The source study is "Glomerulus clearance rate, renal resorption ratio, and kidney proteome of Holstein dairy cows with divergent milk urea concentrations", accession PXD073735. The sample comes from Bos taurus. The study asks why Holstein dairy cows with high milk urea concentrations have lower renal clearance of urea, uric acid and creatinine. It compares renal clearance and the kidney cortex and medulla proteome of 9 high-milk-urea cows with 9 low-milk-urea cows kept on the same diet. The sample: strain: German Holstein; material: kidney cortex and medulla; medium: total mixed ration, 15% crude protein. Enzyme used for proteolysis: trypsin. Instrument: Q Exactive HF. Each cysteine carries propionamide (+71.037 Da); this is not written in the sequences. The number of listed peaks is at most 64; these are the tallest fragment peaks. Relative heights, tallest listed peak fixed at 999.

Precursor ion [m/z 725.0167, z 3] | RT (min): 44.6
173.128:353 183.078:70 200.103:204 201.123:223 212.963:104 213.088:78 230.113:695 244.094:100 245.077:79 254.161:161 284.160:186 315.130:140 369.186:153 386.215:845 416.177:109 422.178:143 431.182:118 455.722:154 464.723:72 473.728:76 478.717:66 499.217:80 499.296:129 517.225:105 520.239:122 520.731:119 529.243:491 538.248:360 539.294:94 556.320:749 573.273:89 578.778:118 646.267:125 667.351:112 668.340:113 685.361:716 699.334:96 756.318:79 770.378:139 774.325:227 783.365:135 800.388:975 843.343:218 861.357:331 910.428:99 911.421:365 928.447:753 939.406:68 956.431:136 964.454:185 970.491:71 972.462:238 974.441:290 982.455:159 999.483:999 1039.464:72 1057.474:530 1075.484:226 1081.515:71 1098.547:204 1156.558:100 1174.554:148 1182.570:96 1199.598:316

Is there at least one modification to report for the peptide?
None to report.

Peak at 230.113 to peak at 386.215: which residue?
The separation is 156.102, consistent with arginine (R) at residue mass 156.101.

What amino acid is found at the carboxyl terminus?
N = asparagine.

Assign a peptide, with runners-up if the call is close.
DDKGTEQSITVAQDEGIRPN
Assignment confidence: very strong

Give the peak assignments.
y9 = 999.483, y7 = 800.388, y3 = 386.215, y8 = 928.447, y5 = 556.320, y6 = 685.361, y2 = 230.113, b10-H2O = 1057.474, b10-H2O²⁺ = 529.243, y8-NH3 = 911.421, b10²⁺ = 538.248, int(SI-CO) = 173.128, b8 = 861.357, y11 = 1199.598, b9 = 974.441, b18²⁺ = 972.462, b7 = 774.325, b10 = 1075.484, int(SI) = 201.123, b8-H2O = 843.343, y10 = 1098.547, int(AQ) = 200.103, int(RP) = 254.161, y9-NH3 = 982.455, y8-H2O²⁺ = 455.722, y3-NH3 = 369.186, b11 = 1174.554, b8-H2O²⁺ = 422.178, int(AQD) = 315.130, b9-H2O = 956.431, y7-NH3 = 783.365, y4 = 499.296, b6 = 646.267, b8²⁺ = 431.182, b11-H2O²⁺ = 578.778, y6-NH3 = 668.340, y6-H2O = 667.351, b4 = 416.177, b5 = 517.225, int(QD) = 244.094, y8-H2O = 910.428, y11-NH3 = 1182.570, y5-NH3 = 539.294, b5-H2O = 499.217, int(DE) = 245.077, b7-H2O = 756.318, y2-NH3 = 213.088, y8²⁺ = 464.723, b9-H2O²⁺ = 478.717

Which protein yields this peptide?
Acetyl-CoA acyltransferase 1 (ACAA1, Q3ZC41), residues 232 to 251.

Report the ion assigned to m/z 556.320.
The ion y5 accounts for m/z 556.320: the last 5 residues (GIRPN), charge 1+.

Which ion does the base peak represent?
m/z 999.483 is due to y9, that is, the last 9 residues (AQDEGIRPN), charge 1+.

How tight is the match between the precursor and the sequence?
With a calculated m/z of 725.0171, the error comes to -0.6 ppm.